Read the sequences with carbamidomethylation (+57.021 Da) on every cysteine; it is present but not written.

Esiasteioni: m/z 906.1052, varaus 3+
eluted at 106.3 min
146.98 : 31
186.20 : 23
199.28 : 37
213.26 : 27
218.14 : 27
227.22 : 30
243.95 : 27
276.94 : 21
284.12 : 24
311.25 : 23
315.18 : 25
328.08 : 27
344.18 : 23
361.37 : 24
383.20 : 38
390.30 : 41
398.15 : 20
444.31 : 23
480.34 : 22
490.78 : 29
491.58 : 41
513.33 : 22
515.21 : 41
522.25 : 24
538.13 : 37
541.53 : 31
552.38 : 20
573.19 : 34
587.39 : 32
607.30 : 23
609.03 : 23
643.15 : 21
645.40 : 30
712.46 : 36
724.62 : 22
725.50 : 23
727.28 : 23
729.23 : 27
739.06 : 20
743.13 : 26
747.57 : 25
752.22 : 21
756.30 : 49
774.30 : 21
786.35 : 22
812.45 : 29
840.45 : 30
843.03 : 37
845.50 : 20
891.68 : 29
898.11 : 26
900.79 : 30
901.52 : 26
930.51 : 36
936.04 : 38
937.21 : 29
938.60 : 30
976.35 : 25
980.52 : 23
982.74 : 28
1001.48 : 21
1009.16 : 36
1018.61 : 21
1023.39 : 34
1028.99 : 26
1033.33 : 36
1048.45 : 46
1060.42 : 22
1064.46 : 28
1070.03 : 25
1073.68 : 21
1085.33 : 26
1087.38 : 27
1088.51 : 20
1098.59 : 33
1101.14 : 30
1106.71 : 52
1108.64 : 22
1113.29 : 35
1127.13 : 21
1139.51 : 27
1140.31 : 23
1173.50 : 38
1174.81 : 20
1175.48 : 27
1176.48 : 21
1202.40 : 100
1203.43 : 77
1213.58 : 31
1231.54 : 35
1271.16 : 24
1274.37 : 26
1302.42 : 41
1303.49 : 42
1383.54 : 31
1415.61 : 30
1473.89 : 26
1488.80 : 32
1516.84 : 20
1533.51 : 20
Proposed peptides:
  LIGVLTSQTIM(ox)ELVDDEMSEDYAK (0.99)
Mods: oxidation on M11; Molecular formula: C116H190N26O44S2; Monoisotopic mass: 2715.2871 Da; Mass error: +2.5 ppm; Cleavages seen: 13 of 23; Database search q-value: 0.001; Source protein: Magnesium transporter MgtE (mgtE, D6GTE7); Species: Filifactor alocis; Precursor neutral mass: 2715.294 Da; Residues the ladder does not order: L5-T6, S7-Q8, T9-M11, E12-L13, D16-E17, S19-Y22
Fragment annotation: [(1202.40, "y10"), (1203.43, "y10 iso1"), (1302.42, "y23 2+ or b12"), (1173.50, "b11"), (383.20, "b4"), (843.03, "y7"), (199.28, "a2"), (712.46, "y6"), (146.98, "y1"), (1415.61, "b13"), (227.22, "b2"), (812.45, "b8"), (1087.38, "y9"), (218.14, "y2"), (284.12, "b3"), (1060.42, "y18 2+"), (1088.51, "y9 iso1")]

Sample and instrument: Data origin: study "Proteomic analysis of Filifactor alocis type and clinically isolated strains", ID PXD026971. The sample was taken from Filifactor alocis. Recorded for this sample: material: cells; medium: fastidious anaerobe agar; time: 3 days; extract: tryptic digest (PreOmics iST). Proteins were digested with trypsin. How were the spectra acquired? On Orbitrap Fusion, using HCD. The fragment scans are low resolution (about ±0.5 m/z).